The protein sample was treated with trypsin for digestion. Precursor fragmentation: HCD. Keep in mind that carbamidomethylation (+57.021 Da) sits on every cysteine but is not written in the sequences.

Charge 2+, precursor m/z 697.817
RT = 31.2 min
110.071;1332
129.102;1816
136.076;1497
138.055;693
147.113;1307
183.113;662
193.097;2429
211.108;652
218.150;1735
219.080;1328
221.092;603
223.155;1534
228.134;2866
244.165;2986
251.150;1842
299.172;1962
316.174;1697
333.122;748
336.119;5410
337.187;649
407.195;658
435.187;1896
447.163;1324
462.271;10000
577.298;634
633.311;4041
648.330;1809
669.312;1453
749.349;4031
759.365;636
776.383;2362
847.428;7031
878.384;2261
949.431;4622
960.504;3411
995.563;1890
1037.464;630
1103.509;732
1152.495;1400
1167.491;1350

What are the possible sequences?
INAM[Oxidation]AEDGDPFAK (almost certain)

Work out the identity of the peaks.
129.102 y(1)-H2O, 147.113 y(1), 211.108 b(2)-NH3, 218.150 y(2), 228.134 b(2), 299.172 b(3), 333.122 int(NAM[Oxidation]), 462.271 y(4), 577.298 y(5), 749.349 y(7), 878.384 y(8), 949.431 y(9), 1167.491 y(11)

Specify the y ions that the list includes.
y1, y2, y4, y5, y7, y8, y9 and y11.

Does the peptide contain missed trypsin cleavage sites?
No missed sites.

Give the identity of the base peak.
Identity of m/z 462.271: y(4) - the last 4 residues (PFAK), charge 1+.